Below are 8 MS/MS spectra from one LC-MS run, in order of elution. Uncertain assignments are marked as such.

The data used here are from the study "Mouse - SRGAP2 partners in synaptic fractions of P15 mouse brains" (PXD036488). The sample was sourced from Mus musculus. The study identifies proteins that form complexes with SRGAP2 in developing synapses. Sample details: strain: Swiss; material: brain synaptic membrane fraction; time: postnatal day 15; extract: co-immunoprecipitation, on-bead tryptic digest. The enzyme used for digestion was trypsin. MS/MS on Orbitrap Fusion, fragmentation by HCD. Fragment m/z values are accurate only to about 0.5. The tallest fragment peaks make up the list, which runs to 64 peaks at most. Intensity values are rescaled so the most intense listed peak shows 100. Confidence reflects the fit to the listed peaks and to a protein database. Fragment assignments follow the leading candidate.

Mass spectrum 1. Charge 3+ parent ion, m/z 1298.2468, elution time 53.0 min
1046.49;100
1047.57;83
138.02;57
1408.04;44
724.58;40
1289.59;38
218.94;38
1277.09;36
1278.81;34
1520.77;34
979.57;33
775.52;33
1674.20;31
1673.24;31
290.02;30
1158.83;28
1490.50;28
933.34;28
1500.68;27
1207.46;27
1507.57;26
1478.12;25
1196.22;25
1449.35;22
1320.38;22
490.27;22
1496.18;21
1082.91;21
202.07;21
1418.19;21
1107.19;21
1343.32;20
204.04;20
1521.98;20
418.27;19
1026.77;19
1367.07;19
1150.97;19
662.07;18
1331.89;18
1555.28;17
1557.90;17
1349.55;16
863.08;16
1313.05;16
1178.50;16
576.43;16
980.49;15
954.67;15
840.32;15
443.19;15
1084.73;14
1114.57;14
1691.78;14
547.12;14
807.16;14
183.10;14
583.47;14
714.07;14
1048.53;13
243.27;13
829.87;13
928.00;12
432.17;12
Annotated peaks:
443.19,y4
979.57,y9
490.27,y9²⁺
576.43,y11²⁺
724.58,y14²⁺
1278.81,y24²⁺
1343.32,y25²⁺
1408.04,y26²⁺
1507.57,y28²⁺
1673.24,y31²⁺
1158.83,y32³⁺
218.94,b2
290.02,b3
418.27,b4
547.12,b5
662.07,b6
1207.46,b11
980.49,y9 iso1
Suggested sequence: AM(+15.99)AQEDSESLEEDSSSEEEDETPAQATPLGRLPQAK picked at isotope +1
Certainty: 85%
Alternative assignments: other (15%)
Intensity explained: 30%

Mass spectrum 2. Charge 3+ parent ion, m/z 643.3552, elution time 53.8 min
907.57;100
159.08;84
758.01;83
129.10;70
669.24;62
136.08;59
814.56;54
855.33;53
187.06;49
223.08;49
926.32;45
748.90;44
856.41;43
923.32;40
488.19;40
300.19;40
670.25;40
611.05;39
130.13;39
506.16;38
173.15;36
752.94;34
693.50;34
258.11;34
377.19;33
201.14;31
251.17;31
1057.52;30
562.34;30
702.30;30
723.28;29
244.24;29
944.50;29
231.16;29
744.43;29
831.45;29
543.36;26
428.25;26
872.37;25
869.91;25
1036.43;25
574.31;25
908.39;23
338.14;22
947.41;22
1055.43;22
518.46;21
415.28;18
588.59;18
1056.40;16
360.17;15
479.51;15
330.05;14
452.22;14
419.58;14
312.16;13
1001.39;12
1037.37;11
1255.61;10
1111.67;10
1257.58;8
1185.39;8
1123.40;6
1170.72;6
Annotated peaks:
574.31,y5
702.30,y6
831.45,y7
944.50,y8
1057.52,y9
1170.72,y10
1257.58,y11
693.50,y12²⁺
758.01,y13²⁺
814.56,y14²⁺
543.36,y14³⁺
907.57,y16²⁺
300.19,b3
Suggested sequence: IGELEQSLLLEKAQAER picked at isotope +1
Certainty: 99%
Intensity explained: 24%

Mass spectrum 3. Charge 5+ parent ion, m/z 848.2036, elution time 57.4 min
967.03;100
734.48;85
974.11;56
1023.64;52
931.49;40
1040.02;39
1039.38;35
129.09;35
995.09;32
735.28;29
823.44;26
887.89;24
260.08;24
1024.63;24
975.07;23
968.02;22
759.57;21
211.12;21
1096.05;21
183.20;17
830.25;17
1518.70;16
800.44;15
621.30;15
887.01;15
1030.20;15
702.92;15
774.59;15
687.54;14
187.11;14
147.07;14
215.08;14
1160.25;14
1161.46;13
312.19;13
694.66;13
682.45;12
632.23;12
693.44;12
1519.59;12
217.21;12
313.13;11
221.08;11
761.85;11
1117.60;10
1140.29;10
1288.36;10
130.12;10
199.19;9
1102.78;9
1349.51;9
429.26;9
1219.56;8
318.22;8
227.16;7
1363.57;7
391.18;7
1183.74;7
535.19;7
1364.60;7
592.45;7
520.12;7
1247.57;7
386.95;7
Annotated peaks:
147.07,y1
260.08,y2
1518.70,y14
887.89,y17²⁺
974.11,y19²⁺
1039.38,y20²⁺
693.44,y20³⁺
1096.05,y21²⁺
800.44,b7
823.44,b15²⁺
931.49,b17²⁺
967.03,b18²⁺
1023.64,b19²⁺
129.09,y1-H2O
1247.57,y11-H2O
199.19,b2-NH3
687.54,b6 or y20-H2O³⁺
1519.59,y14 iso1
Suggested sequence: SQERDALSDSAKLEDSEAILMGDGAKPGVSETFSSHDDIK picked at isotope +1
Certainty: 90%
Intensity explained: 42%

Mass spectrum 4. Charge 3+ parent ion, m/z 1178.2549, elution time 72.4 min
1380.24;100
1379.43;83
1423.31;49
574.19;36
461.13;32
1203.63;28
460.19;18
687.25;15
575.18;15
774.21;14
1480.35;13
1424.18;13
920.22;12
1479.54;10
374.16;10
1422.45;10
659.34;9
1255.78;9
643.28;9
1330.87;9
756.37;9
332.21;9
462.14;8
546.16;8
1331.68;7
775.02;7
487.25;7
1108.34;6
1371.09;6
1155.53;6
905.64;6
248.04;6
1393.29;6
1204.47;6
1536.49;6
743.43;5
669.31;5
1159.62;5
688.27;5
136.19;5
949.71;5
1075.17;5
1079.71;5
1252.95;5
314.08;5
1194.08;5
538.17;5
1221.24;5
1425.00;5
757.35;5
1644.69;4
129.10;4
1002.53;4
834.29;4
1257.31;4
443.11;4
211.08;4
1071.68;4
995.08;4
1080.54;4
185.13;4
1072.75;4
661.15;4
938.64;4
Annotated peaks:
248.04,y2
460.19,y4
743.43,y7
1155.53,y11
1203.63,y23²⁺
1379.43,y27²⁺
920.22,y27³⁺
1423.31,y28²⁺
1479.54,y29²⁺
185.13,b2
332.21,b3
461.13,b4
574.19,b5
687.25,b6
774.21,b7
129.10,y1-H2O
314.08,b3-H2O
669.31,b6-H2O
756.37,b7-H2O
546.16,a5
659.34,a6
1330.87,b26²⁺ or y26²⁺
462.14,b4 iso1
575.18,b5 iso1
688.27,b6 iso1
757.35,b7-H2O iso1
775.02,b7 iso1
Suggested sequence: SPFEIISPPASPPEMTGQRVPSAPGQ(+0.98)ESPVPDTK picked at isotope +1
Certainty: 75%
Alternative assignments: SPFEIISPPASPPEMTGQ(+0.98)RVPSAPGQESPVPDTK picked at isotope +1 (10%); other (15%)

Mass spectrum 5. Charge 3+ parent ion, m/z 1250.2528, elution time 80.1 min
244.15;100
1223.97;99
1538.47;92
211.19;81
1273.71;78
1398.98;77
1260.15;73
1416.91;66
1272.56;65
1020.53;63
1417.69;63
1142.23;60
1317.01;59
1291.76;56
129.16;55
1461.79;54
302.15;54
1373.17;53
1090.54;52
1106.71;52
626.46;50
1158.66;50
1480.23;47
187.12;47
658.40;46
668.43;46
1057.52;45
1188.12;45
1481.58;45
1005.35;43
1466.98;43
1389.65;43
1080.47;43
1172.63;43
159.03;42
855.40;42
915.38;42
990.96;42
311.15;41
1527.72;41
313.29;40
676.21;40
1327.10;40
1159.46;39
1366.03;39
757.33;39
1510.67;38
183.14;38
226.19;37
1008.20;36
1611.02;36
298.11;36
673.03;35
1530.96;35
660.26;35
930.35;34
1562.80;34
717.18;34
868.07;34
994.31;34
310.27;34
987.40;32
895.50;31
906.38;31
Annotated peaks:
244.15,y2
1020.53,y19²⁺
1106.71,y21²⁺
1188.12,y22²⁺
1223.97,y23²⁺
1317.01,y25²⁺
1373.17,y26²⁺
1416.91,y27²⁺
302.15,b3
676.21,b6
129.16,y1-H2O
226.19,y2-H2O
187.12,a2
Suggested sequence: TLSMENIQSLN(+0.98)AAYATSGPMYLSDHEGVASTTYPK
Certainty: 45%
Alternative assignments: TLSMEN(+0.98)IQSLNAAYATSGPMYLSDHEGVASTTYPK (20%); TLSMENIQSLNAAYATSGPMYLSDHEGVASTTYPK picked at isotope +1 (5%); TLSMENIQ(+0.98)SLNAAYATSGPMYLSDHEGVASTTYPK (5%); other (25%)

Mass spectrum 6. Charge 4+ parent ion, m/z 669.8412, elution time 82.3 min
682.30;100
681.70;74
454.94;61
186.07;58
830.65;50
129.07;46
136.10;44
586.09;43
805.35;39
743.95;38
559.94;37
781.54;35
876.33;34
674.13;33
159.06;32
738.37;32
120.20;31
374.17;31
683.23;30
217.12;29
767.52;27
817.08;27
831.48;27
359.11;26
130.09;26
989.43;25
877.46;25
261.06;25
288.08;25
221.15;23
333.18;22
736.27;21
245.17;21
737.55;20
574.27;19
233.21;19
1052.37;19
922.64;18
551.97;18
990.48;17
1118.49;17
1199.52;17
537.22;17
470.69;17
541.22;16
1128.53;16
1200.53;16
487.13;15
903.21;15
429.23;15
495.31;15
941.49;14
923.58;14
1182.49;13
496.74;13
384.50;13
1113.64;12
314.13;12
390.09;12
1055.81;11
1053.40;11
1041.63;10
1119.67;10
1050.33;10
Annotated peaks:
359.11,y3
487.13,y4
574.27,y5
805.35,y7
876.33,y8
989.43,y9
495.31,y9²⁺
1118.49,y10
559.94,y10²⁺
682.30,y12²⁺
454.94,y12³⁺
738.37,y13²⁺
1050.33,y18²⁺
743.95,y19³⁺
781.54,y20³⁺
830.65,y21³⁺
186.07,b2
333.18,b3
1052.37,b9
1199.52,b10
429.23,b4-NH3
1182.49,b10-NH3
120.20,Imm-F
136.10,Imm-Y
990.48,y9 iso1
1053.40,b9 iso1
1119.67,y10 iso1
1200.53,b10 iso1
Suggested sequence: ANFIEADKYFLPFELACQSKSPR picked at isotope +2
Certainty: 99%
Intensity explained: 50%

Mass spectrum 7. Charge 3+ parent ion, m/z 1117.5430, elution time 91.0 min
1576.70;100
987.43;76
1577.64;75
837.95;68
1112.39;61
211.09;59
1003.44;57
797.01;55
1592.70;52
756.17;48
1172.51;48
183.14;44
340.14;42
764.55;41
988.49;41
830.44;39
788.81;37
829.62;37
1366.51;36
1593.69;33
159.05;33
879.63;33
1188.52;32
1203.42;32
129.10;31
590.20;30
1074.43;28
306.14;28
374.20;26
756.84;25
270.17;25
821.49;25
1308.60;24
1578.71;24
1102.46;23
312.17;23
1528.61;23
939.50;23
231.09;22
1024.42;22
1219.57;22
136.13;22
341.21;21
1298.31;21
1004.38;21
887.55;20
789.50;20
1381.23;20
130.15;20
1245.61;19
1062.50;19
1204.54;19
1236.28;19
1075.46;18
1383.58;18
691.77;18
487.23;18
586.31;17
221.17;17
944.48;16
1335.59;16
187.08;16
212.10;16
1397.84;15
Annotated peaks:
306.14,y2
211.09,y3²⁺
987.43,y8
1102.46,y9
1203.42,y10
1366.51,y11
1576.70,y13
788.81,y13²⁺
1074.43,b10
1188.52,b11
764.55,b14²⁺
837.95,b15²⁺
887.55,b16²⁺
136.13,Imm-Y
988.49,y8 iso1
1075.46,b10 iso1
1204.54,y10 iso1
1577.64,y13 iso1
Suggested sequence: SSSGM(+15.99)PIRIENPNQFVPLYTDPQEVLDMR picked at isotope +1
Certainty: 60%
Alternative assignments: SSSGM(+15.99)PIRIENPN(+0.98)QFVPLYTDPQEVLDMR (20%); SSSGM(+15.99)PIRIENPNQ(+0.98)FVPLYTDPQEVLDMR (5%); other (15%)

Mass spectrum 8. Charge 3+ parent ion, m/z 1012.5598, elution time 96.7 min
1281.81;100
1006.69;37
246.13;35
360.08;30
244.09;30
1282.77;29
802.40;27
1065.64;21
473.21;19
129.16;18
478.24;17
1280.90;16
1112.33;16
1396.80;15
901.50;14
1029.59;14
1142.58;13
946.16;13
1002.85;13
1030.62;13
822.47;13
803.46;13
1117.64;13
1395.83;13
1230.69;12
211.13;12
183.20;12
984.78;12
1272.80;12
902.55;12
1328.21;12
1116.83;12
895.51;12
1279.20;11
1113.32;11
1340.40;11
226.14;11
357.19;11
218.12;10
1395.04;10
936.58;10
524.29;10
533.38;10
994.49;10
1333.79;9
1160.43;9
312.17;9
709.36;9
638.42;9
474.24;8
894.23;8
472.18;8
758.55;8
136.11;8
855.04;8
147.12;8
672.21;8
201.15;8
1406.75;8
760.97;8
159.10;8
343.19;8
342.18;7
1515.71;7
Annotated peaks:
147.12,y1
478.24,y4
803.46,y7
902.55,y8
1030.62,y9
1230.69,y11
1515.71,y14
758.55,y14²⁺
1112.33,y20²⁺
1281.81,y23²⁺
855.04,y23³⁺
246.13,b2
360.08,b3
473.21,b4
1065.64,b9
533.38,b9²⁺
1406.75,b12
1116.83,b20²⁺
1279.20,b23²⁺
1328.21,b24²⁺
129.16,y1-H2O
1272.80,y23-H2O²⁺
342.18,b3-H2O
343.19,b3-NH3
218.12,a2
994.49,b18-NH3²⁺ or b18-H2O²⁺
Suggested sequence: NMNLPEIPRNINIGDISIKVPN(+0.98)LPSFK picked at isotope +1
Certainty: 80%
Alternative assignments: NMNLPEIPRNINIGDISIKVPNLPSFK picked at isotope +2 (5%)